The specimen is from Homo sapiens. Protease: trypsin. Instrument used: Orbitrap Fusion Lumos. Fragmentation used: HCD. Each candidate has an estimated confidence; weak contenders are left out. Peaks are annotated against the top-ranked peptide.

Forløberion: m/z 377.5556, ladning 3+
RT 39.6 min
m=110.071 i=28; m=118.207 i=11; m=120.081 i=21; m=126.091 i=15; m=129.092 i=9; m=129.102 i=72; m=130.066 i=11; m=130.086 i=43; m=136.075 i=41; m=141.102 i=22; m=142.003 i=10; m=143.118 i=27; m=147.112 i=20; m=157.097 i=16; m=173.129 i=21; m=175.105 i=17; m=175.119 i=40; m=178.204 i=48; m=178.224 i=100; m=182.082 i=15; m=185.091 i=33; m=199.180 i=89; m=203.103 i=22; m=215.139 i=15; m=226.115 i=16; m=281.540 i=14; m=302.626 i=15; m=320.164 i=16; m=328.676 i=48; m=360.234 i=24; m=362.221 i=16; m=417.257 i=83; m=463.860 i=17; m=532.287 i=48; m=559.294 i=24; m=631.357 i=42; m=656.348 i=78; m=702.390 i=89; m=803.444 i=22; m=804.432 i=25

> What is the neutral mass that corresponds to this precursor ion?
The value is 1129.645 Da, the product of (m/z − 1.00728) and 3.

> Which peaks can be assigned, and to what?
- 702.390: y5
- 199.180: a2
- 417.257: y2
- 532.287: y3
- 631.357: y4
- 175.119: y1
- 803.444: y6

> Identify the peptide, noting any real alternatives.
IITTAVDK[GG]R
How sure: 99%

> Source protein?
Uridine-cytidine kinase-like 1 (UCKL1, Q9NWZ5), residues 503 to 511.